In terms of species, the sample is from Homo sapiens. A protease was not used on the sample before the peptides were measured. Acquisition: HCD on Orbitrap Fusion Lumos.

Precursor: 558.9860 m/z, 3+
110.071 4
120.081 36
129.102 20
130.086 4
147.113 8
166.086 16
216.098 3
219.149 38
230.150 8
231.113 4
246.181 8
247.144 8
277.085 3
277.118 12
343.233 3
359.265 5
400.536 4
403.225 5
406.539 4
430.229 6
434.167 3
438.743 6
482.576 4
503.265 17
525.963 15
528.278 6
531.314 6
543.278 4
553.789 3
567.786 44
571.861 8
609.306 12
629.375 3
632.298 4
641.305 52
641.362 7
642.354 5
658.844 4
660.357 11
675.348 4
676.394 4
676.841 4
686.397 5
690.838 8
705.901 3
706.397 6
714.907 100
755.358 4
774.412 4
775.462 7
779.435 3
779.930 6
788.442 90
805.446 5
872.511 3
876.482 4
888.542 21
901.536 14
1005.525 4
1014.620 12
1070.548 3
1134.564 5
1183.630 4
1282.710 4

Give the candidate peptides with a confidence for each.
  VFGNDKLIKEGDIVK - firm, 99%

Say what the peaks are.
Imm-F at 120.081, y1-H2O at 129.102, y1-NH3 at 130.086, y1 at 147.113, a2 at 219.149, y2 at 246.181, b2 at 247.144, y3 at 359.265, internal FGND at 434.167, y14^3 at 525.963, y5 at 531.314, y10^2 at 571.861, y11^2 at 629.375, b12^2 at 658.844, y6 at 660.357, y12^2 at 686.397, y13-H2O^2 at 705.901, y13-NH3^2 at 706.397, y13^2 at 714.907, b7 at 774.412, y14-H2O^2 at 779.435, y14-NH3^2 at 779.930, y8 at 901.536, y9 at 1014.620
Likely interfering peptide: HGLRNVQAEEM[Oxidation]VEF/3 at m/z 558.94, with y1 at 166.086, b7 at 805.446, b8 at 876.482, b9 at 1005.525, b10 at 1134.564